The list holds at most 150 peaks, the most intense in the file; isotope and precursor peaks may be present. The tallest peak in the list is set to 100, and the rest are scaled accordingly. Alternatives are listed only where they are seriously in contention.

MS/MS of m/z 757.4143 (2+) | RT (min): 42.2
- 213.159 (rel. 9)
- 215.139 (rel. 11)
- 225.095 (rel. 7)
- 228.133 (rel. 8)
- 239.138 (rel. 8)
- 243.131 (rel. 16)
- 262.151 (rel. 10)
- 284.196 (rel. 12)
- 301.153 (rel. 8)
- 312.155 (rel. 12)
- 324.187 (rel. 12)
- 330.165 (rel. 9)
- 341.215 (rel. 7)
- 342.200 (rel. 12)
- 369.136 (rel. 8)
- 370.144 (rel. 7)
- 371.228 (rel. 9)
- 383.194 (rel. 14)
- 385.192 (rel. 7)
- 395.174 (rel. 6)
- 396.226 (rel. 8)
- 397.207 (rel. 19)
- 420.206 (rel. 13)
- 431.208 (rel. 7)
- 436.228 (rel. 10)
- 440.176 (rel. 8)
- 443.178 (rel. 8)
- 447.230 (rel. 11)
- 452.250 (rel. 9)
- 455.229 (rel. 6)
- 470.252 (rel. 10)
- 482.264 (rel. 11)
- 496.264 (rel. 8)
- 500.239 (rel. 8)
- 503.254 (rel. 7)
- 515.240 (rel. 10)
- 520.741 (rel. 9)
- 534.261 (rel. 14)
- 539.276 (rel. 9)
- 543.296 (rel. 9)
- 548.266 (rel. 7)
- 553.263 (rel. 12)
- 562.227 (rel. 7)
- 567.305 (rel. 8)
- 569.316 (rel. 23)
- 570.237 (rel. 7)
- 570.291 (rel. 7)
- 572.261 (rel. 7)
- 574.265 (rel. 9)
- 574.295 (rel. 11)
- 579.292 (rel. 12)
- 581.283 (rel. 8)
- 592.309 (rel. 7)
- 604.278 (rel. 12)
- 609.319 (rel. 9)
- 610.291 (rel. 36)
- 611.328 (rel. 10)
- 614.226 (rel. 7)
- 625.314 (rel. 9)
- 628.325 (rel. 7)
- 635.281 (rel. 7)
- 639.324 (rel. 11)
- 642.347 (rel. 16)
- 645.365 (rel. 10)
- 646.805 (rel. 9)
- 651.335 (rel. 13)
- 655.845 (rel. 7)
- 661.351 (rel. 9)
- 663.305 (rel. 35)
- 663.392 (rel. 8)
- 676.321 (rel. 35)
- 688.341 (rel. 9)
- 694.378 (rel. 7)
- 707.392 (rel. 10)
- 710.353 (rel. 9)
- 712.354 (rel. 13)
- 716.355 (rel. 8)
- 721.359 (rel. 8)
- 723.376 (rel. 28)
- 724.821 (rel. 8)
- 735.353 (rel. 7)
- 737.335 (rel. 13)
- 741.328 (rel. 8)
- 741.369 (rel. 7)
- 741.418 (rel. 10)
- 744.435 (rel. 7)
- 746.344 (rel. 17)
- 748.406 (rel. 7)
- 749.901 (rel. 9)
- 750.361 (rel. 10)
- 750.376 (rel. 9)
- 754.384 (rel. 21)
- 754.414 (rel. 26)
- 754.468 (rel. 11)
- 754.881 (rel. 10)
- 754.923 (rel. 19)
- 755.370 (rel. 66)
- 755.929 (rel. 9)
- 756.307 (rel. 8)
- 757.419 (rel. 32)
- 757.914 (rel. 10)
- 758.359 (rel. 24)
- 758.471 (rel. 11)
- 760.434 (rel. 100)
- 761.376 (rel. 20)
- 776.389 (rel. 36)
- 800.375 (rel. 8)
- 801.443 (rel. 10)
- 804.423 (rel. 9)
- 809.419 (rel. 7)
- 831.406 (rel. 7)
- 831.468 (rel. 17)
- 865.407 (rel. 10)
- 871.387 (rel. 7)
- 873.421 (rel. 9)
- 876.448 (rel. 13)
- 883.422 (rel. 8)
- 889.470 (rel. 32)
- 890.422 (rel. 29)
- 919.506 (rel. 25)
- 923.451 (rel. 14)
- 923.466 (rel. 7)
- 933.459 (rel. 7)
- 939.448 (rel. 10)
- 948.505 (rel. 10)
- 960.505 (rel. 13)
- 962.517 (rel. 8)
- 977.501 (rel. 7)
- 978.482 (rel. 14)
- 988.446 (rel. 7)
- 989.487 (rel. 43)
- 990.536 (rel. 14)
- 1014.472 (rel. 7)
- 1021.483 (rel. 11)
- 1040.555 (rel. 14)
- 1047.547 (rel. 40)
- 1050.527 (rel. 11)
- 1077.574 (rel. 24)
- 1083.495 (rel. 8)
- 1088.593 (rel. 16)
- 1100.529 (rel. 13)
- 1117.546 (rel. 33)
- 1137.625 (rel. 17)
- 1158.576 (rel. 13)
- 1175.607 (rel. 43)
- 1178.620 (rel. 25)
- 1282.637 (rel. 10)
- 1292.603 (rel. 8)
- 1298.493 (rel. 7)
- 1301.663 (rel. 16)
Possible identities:
  LVAIQVNDLQTGDK 99%
Chemical formula: C65H112N18O23
Error: -0.5 ppm
Bond coverage: 8 of 13
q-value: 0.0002
Order not shown by the fragments: L1-V2, N7-D8, T11-K14
Matched peaks: 420.21: y4+; 548.27: y5+; 661.35: y6+; 890.42: y8+; 989.49: y9+; 1117.55: y10+; 1301.66: y12+; 651.34: y12++; 213.16: b2+; 284.20: b3+; 301.15: y3-H2O+; 1100.53: y10-NH3+; 748.41: precursor-H2O++

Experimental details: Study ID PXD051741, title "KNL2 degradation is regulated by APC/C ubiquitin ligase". Species: Arabidopsis thaliana. Digested with trypsin. Instrument: maXis.